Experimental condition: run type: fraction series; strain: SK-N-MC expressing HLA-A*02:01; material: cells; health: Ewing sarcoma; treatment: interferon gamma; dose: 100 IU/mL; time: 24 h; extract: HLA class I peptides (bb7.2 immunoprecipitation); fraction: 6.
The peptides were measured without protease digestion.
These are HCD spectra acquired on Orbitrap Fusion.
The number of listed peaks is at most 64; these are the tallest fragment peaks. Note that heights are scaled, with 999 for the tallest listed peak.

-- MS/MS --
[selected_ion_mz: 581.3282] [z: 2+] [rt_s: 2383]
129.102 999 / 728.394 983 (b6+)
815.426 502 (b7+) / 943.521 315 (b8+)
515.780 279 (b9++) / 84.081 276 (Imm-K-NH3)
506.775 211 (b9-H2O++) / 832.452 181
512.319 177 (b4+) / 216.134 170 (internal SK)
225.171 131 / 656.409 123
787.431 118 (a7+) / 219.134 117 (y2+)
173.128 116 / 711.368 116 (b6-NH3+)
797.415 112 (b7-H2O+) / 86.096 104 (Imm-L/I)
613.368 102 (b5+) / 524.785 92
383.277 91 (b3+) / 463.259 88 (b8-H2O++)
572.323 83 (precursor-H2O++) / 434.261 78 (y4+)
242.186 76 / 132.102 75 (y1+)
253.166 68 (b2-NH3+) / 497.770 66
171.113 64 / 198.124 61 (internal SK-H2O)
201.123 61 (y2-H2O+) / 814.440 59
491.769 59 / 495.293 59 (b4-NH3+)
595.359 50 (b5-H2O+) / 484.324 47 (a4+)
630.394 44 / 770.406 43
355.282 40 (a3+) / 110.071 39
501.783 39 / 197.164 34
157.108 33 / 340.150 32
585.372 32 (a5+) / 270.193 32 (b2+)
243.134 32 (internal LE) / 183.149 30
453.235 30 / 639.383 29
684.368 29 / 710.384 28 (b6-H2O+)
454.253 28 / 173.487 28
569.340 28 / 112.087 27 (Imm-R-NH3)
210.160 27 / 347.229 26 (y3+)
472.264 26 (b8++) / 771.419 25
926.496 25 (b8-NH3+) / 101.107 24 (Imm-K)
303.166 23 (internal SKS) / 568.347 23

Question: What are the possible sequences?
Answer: RLLETDSKSL
Estimated confidence: 0.99

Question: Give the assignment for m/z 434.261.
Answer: m/z 434.261 represents y4+, namely the last 4 residues (SKSL), charge 1+.